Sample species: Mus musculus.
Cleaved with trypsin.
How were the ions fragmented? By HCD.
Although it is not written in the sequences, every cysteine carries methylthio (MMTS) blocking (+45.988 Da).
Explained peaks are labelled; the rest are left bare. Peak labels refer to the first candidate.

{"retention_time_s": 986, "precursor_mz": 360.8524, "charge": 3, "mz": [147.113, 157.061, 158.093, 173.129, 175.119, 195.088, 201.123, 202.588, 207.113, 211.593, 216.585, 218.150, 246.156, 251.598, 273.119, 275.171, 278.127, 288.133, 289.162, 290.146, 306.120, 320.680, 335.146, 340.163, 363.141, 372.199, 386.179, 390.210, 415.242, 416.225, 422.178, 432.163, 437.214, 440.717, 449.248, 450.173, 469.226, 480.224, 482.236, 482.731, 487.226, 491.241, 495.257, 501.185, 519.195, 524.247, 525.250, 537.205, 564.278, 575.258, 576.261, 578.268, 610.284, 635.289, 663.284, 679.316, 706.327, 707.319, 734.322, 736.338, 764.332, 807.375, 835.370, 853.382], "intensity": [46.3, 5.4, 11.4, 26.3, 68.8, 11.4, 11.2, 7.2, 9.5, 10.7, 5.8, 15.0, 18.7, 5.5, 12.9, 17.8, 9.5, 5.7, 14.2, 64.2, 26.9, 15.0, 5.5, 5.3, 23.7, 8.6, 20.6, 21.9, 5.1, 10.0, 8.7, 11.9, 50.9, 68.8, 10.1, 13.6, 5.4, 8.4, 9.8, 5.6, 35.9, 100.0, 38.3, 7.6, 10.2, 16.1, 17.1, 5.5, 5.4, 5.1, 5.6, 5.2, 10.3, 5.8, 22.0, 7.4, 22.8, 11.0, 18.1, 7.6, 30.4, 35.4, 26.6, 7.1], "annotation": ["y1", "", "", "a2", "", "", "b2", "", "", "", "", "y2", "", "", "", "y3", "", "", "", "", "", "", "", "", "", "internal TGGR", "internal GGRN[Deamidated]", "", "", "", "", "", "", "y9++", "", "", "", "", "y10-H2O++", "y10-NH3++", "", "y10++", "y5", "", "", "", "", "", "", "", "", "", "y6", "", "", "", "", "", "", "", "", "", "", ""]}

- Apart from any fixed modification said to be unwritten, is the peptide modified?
  Yes, namely deamidation on N6.

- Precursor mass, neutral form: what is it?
  1079.535 Da = 3 × (m/z − 1.00728).

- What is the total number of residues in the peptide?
  The peptide is 11 residues long.

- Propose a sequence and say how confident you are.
  VTGGRN[Deamidated]GYGAK 98%

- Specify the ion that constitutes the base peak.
  For m/z 491.241, the assignment is y10++: the last 10 residues (TGGRNGYGAK), charge 2+.

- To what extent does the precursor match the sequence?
  Error in ppm: -0.6 (calculated m/z 360.8526).

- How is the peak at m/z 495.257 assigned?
  The peak at m/z 495.257 is y5: the last 5 residues (GYGAK), charge 1+.